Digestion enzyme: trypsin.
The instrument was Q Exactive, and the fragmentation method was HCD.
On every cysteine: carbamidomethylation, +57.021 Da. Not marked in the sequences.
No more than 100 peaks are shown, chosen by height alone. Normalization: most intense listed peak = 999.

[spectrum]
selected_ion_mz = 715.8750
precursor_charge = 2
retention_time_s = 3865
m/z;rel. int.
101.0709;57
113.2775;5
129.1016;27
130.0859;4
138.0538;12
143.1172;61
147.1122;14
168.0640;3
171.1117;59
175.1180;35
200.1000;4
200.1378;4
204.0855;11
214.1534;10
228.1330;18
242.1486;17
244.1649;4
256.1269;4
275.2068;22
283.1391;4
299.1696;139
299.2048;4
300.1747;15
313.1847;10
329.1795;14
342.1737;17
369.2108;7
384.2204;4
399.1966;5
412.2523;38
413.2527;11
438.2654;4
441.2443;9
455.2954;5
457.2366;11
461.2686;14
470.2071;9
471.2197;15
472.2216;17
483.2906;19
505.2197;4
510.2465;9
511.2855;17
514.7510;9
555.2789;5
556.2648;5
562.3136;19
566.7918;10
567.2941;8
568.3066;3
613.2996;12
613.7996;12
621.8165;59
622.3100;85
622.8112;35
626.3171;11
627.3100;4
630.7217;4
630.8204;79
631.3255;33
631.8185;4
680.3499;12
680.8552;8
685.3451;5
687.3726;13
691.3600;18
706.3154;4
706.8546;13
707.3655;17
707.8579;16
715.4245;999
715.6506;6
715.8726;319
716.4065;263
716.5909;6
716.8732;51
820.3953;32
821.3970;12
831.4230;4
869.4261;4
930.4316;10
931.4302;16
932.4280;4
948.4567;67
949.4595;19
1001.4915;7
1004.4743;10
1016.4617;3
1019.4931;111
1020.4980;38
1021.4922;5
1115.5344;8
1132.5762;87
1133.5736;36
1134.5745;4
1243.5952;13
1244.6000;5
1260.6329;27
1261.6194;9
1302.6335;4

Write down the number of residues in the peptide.
13 residues.

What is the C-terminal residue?
K, that is, lysine.

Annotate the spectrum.
mz,ion
715.8726,parent++
299.1696,b3
1019.4931,y9
1132.5762,y10
622.3100,y11-NH3++
630.8204,y11++
948.4567,y8
143.1172,a2
621.8165,y11-H2O++
171.1117,b2
101.0709,imm Q
1020.4980,y9 M+1
412.2523,b4
1133.5736,y10 M+1
622.8112,y11-NH3++ M+1
631.3255,y11++ M+1
820.3953,y7
129.1016,y1-H2O
1260.6329,y11
275.2068,y2
949.4595,y8 M+1
562.3136,y5
483.2906,b5
691.3600,y6
228.1330,internal-VQ
242.1486,internal-QL
707.3655,parent-NH3++
931.4302,y8-NH3
300.1747,b3 M+1
147.1122,y1
461.2686,y4
1243.5952,y11-NH3
680.3499,y12++
821.3970,y7 M+1
413.2527,b4 M+1
214.1534,internal-QL-CO
313.1847,internal-QLA
566.7918,y10++
510.2465,y9++
441.2443,internal-QLAQ
680.8552,y12++ M+1
567.2941,y10++ M+1
1001.4915,y9-H2O
1021.4922,y9 M+2
455.2954,a5
1244.6000,y11-NH3 M+1
1134.5745,y10 M+2
932.4280,y8-NH3 M+1
200.1378,internal-VQ-CO
130.0859,y1-NH3
869.4261,b8
200.1000,internal-AQ

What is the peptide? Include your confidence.
AVQLAQEETGEKK, probability 99%

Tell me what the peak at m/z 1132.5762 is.
The annotation at m/z 1132.5762 is y10, which stands for the last 10 residues (LAQEETGEKK), charge 1+.